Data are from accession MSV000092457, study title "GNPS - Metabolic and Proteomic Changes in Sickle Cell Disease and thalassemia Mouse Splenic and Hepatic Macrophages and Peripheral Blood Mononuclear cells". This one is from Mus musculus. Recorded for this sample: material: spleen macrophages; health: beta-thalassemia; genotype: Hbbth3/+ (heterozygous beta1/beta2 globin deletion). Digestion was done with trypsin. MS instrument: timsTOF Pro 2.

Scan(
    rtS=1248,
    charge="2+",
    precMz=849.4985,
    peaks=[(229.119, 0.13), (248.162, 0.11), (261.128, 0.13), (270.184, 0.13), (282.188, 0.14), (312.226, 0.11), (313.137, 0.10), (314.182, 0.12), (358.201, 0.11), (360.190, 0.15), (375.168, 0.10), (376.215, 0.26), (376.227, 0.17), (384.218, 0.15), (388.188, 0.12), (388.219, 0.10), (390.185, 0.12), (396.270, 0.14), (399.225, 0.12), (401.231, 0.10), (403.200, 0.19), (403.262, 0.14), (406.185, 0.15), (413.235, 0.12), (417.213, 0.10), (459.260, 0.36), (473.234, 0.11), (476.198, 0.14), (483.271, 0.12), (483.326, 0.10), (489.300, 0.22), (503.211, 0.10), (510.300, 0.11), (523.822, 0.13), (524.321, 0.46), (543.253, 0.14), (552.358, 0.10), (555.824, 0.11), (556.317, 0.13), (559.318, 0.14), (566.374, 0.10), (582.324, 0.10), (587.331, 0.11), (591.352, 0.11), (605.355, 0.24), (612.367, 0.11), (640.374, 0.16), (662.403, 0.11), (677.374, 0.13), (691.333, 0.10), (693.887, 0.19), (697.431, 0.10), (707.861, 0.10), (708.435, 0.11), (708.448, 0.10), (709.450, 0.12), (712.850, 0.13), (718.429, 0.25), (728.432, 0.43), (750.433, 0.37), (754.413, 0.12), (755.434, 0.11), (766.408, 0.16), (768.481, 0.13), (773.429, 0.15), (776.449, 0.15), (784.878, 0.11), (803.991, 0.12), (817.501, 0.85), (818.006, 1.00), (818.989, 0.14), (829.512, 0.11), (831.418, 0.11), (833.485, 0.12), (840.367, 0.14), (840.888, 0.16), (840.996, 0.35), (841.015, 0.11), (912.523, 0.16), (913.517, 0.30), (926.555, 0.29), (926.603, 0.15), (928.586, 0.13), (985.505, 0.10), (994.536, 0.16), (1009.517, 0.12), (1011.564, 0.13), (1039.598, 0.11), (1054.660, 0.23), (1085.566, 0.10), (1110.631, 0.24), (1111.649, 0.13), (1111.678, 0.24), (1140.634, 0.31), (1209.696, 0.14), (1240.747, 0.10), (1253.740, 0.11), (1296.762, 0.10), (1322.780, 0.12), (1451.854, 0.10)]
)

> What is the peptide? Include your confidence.
VVIM[Oxidation]GAGKPAAVVLQTK
Reliability: near certain

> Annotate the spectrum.
y2	248.162
b3	312.226
GAGK internal	314.182
y3	376.215
VIM[Oxidation]G internal	417.213
b4	459.260
y4	489.300
b12 2+	555.824
b6	587.331
b13 2+	605.355
y14 2+	693.887
b8-CH4SO	708.435
y15-CH4SO 2+	718.429
y15 2+	750.433
b16 2+	776.449
precursor-CH4SO 2+	817.501
precursor-CH4SO 2+ 13C	818.006
y8	829.512
precursor-NH3 2+	840.996
y9	926.555
b11-NH3	994.536
b11	1011.564
y10	1054.660
b12	1110.631
y11	1111.678
b13	1209.696
b14	1322.780

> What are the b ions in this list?
b3, b4, b6, b11, b12, b13, b14 and b16.

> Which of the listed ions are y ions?
y2, y3, y4, y8, y9, y10, y11, y14 and y15.

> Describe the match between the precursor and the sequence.
That is an error of -5.0 ppm, since the calculated m/z is 849.5028.